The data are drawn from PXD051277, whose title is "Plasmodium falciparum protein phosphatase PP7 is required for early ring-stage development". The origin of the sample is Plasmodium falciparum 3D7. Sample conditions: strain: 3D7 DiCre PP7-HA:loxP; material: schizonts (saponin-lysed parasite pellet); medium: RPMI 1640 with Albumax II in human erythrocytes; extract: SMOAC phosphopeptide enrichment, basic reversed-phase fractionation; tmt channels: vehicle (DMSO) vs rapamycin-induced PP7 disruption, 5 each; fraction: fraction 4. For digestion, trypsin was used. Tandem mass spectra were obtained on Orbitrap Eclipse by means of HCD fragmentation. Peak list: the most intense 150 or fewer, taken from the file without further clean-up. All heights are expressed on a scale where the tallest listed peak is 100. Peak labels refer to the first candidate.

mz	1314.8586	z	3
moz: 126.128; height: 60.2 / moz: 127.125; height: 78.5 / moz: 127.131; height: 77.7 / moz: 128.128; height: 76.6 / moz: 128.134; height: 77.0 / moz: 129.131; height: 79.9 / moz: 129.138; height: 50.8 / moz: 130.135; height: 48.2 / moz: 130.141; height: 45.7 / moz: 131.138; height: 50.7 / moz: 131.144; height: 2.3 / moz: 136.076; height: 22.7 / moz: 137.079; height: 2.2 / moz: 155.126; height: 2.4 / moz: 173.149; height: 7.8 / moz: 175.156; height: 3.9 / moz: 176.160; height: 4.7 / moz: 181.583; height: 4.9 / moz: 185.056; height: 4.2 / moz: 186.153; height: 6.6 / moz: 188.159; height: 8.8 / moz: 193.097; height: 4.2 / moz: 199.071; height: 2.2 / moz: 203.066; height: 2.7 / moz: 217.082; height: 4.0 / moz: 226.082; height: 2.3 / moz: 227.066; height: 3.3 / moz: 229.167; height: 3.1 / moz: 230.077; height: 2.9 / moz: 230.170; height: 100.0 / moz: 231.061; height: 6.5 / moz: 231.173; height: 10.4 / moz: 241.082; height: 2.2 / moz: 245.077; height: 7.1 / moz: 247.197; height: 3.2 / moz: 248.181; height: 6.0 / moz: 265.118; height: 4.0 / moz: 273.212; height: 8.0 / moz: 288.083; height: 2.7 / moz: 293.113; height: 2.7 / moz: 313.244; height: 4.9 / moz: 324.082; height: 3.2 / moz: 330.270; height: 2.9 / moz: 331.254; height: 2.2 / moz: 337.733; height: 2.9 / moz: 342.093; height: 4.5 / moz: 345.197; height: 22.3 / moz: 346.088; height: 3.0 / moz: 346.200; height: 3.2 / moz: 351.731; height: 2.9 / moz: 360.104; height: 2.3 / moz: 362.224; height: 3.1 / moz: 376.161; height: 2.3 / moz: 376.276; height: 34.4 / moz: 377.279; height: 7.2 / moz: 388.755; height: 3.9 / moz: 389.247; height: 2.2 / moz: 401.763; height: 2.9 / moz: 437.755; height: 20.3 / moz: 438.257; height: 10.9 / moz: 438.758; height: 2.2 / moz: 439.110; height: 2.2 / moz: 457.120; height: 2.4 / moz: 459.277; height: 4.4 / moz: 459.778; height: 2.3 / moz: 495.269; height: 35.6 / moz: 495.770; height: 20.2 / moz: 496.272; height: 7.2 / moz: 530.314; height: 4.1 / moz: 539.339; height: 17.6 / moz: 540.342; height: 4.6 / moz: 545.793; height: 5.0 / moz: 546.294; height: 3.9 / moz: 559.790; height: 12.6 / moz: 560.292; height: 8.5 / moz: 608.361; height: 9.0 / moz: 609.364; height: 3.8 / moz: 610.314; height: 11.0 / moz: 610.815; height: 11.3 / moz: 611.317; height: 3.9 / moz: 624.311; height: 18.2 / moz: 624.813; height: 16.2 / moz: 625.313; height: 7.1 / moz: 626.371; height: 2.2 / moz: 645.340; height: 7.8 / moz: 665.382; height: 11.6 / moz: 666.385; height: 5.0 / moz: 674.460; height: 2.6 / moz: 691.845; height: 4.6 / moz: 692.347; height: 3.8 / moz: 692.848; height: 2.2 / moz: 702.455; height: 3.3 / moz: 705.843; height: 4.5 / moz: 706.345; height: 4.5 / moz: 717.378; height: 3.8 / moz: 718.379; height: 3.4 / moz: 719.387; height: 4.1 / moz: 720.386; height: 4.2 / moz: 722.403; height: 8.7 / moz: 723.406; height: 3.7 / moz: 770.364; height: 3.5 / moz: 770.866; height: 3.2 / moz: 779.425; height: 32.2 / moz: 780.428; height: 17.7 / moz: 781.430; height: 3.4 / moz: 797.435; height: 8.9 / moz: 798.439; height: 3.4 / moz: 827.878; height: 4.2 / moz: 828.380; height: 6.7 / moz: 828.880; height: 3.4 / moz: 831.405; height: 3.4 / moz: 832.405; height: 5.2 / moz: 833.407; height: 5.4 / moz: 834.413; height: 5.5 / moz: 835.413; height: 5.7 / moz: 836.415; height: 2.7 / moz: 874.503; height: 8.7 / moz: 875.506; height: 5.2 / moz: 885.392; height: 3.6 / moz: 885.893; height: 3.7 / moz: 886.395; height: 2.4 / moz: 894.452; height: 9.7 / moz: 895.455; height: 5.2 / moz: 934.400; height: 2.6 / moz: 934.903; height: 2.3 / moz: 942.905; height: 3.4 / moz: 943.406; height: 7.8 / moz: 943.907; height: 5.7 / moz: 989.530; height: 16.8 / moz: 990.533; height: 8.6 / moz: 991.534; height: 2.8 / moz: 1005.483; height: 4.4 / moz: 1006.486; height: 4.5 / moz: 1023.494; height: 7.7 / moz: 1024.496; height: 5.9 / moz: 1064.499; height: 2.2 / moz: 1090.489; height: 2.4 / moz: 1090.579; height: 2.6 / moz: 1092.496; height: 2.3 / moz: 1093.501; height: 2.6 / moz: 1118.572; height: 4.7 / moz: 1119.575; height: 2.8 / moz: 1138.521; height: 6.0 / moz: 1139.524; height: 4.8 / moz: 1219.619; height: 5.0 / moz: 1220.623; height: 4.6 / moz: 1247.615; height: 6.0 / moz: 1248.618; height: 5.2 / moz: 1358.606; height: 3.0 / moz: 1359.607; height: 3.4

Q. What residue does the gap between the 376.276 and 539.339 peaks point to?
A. Difference 163.063, in line with tyrosine (Y) (residue mass 163.063).

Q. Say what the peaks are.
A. whole tag at 230.17; tag reporter at 129.13; tag reporter at 127.13; tag reporter at 127.13; tag reporter at 128.13; tag reporter at 128.13; tag reporter at 126.13; tag reporter at 129.14; tag reporter at 131.14; tag reporter at 130.14; tag reporter at 130.14; b5(2+) at 495.27; y1 at 376.28; y6-98 at 779.43; imm Y at 136.08; b1 at 345.20; b4(2+) at 437.76; b5(2+) iso1 at 495.77; b7(2+) at 624.31; y6-98 iso1 at 780.43; y2 at 539.34; b5 at 989.53; b7(2+) iso1 at 624.81; b6(2+) at 559.79; y4-98 at 665.38; b4(2+) iso1 at 438.26; whole tag iso1 at 231.17; y7-98 at 894.45; y3-98 at 608.36; y5-98 at 722.40; b4 at 874.50; b5 iso1 at 990.53; b6(2+) iso1 at 560.29; K(tmt)GDD internal at 645.34; y8-98 at 1023.49; b5(2+) iso2 at 496.27; y1 iso1 at 377.28; DE internal at 245.08; b7(2+) iso2 at 625.31; b10(2+) iso1 at 828.38; DD internal at 231.06; b7 at 1247.62; y9-98 at 1138.52; y8-98 iso1 at 1024.50; y7-98 iso1 at 895.46; b4 iso1 at 875.51; b7 iso1 at 1248.62; a7 at 1219.62; y4-98 iso1 at 666.39; y9-98 iso1 at 1139.52; b6 at 1118.57; a7 iso1 at 1220.62; y2 iso1 at 540.34; b8(2+) at 705.84; b8(2+) iso1 at 706.35; DDE-18 internal at 342.09; b10(2+) at 827.88; K(tmt)GD internal at 530.31; EY-28 internal at 265.12; DE-28 internal at 217.08; y3-98 iso1 at 609.36; b11(2+) iso1 at 885.89; y5-98 iso1 at 723.41; b11(2+) at 885.39; b9(2+) at 770.36; y6-98 iso2 at 781.43; b10(2+) iso2 at 828.88; b12(2+) at 942.91; y11-98 iso1 at 1359.61; DE-18 internal at 227.07; b2 at 702.46; b9(2+) iso1 at 770.87; b1 iso1 at 346.20; DDD internal at 346.09; y11-98 at 1358.61; ND internal at 230.08; b2(2+) at 351.73; b6 iso1 at 1119.58; b5 iso2 at 991.53; GDD internal at 288.08; EY internal at 293.11; DD-28 internal at 203.07; a6 at 1090.58; a2 at 674.46; b12-17(2+) at 934.40; b11(2+) iso2 at 886.40; DDE internal at 360.10; b12-17(2+) iso1 at 934.90; tag reporter at 131.14; b4(2+) iso2 at 438.76; imm Y iso1 at 137.08

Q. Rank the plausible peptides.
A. (tmt)-DK(tmt)GDDEEYEDDDEENDDGYDEDGGGS(ph)YK(tmt)
Assignment confidence: 99%

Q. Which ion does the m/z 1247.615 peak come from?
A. The ion b7 accounts for m/z 1247.615: the first 7 residues (DKGDDEE), charge 1+.

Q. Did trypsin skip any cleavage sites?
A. 1 (after K2).

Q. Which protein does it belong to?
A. Uncharacterized protein (PF3D7_1443100, Q8IL40), residues 233 to 260.